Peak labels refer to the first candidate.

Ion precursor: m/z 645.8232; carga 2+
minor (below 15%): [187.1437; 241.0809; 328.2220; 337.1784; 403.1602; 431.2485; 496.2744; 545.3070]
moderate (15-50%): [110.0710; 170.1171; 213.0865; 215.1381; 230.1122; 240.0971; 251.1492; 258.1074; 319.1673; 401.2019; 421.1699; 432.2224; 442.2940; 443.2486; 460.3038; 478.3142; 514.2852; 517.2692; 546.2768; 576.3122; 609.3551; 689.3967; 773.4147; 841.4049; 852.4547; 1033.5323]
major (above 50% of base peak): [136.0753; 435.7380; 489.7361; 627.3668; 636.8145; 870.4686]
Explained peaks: immonium H = 110.0710, immonium Y = 136.0753, PD internal = 213.0865, a2 = 230.1122, b2-H2O = 240.0971, b2-NH3 = 241.0809, IH internal = 251.1492, b2 = 258.1074, b3-H2O = 403.1602, b3 = 421.1699, y3 = 432.2224, y7++ = 435.7380, b8-H2O++ = 489.7361, y8++ = 517.2692, y4 = 545.3070, b9-H2O++ = 546.2768, PDLIH internal = 576.3122, p-H2O++ = 636.8145, PDLIHI internal = 689.3967, y6 = 773.4147, b7-H2O = 841.4049, y7-H2O = 852.4547, y7 = 870.4686, y8 = 1033.5323
Possible sequences: {"QEYPDLIHIY": "99%"}
Formula: C61H87N13O18 | Mass error: +2.0 ppm | Share of listed intensity explained: 64% | Bond coverage: 5 of 9

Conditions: The biological material was derived from Homo sapiens. Recorded for this sample: material: tumor tissue; clinical group: clear cell renal cell carcinoma; extract: HLA class I peptides (W6/32 immunoprecipitation). Note that the peptides were measured with no protease digestion. Setup: LTQ Orbitrap, HCD.